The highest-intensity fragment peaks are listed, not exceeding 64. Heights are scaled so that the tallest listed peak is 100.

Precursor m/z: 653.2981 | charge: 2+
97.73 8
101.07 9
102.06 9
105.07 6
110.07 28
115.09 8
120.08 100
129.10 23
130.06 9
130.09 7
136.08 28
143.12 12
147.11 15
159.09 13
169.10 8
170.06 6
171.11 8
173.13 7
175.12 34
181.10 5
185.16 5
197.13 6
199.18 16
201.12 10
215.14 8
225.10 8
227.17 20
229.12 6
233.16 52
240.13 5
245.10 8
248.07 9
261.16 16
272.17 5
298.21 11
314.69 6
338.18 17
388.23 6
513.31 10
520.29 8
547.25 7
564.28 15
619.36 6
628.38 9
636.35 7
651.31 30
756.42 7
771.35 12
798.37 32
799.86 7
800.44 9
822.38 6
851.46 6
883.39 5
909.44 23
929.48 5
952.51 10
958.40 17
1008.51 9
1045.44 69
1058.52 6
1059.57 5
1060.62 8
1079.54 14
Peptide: FLSC[+57.0215]FSPEYR
Conf.: 99%
Mass error: -3.3 ppm; Protein: Synaptic vesicle glycoprotein 2A (Sv2a, Q9JIS5); Position in protein: 435-444; Protein's organism: Mus musculus; Precursor neutral mass: 1304.582 Da; Residues whose order the peaks leave open: F1-L2, P7-E8
Identified fragments:
97.73 8 none
101.07 9 none
102.06 9 E immonium
105.07 6 none
110.07 28 none
115.09 8 none
120.08 100 F immonium
129.10 23 none
130.06 9 none
130.09 7 none
136.08 28 Y immonium
143.12 12 none
147.11 15 none
159.09 13 none
169.10 8 none
170.06 6 none
171.11 8 none
173.13 7 int(LS-CO)
175.12 34 y1
181.10 5 none
185.16 5 none
197.13 6 none
199.18 16 none
201.12 10 int(LS)
215.14 8 none
225.10 8 none
227.17 20 none
229.12 6 none
233.16 52 a2
240.13 5 none
245.10 8 none
248.07 9 int(SC[+57.0215])
261.16 16 b2
272.17 5 none
298.21 11 none
314.69 6 none
338.18 17 y2
388.23 6 none
513.31 10 none
520.29 8 none
547.25 7 y4-NH3
564.28 15 y4
619.36 6 none
628.38 9 none
636.35 7 none
651.31 30 y5
756.42 7 none
771.35 12 none
798.37 32 y6
799.86 7 none
800.44 9 none
822.38 6 none
851.46 6 none
883.39 5 none
909.44 23 none
929.48 5 none
952.51 10 none
958.40 17 y7
1008.51 9 none
1045.44 69 y8
1058.52 6 none
1059.57 5 none
1060.62 8 none
1079.54 14 none

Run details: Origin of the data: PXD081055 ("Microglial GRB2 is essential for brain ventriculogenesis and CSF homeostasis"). The sample was prepared from Mus musculus. The sample: material: whole brain; genotype: wild type (Grb2 fl/fl control). The digest was prepared with trypsin. Fragmentation by HCD; spectra measured on Q Exactive Plus.